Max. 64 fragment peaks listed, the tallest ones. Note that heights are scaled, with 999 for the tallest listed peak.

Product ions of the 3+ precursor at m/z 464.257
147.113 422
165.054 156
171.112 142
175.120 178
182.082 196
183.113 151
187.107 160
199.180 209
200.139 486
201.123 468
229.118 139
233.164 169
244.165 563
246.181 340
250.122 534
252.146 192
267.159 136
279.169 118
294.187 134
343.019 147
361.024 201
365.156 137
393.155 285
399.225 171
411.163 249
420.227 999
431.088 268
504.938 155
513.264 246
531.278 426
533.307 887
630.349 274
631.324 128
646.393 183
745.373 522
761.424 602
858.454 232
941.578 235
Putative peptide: SKDSLVDIIGICK
Confidence in the match: near certain, 99%
Other contenders: none found
Observed mass: 1389.749 Da
Peak annotations: 147.113: y1 | 171.112: internal IG | 183.113: internal SL-H2O | 201.123: internal SL | 229.118: internal DI | 250.122: y2 | 267.159: y5++ | 399.225: internal DIIG | 420.227: y4 | 513.264: b5-H2O | 531.278: b5 | 533.307: y5 | 630.349: b6 | 646.393: y6 | 745.373: b7 | 761.424: y7 | 858.454: b8

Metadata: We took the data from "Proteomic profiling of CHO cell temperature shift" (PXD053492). The analysed material came from Cricetulus griseus. Conditions of this sample: strain: CHO-K1 (monoclonal antibody producing); material: cells; medium: SFM-II; treatment: temperature shift to 31 °C. The protease used was trypsin. Peptides were fragmented with HCD and the spectra were recorded on Orbitrap Eclipse.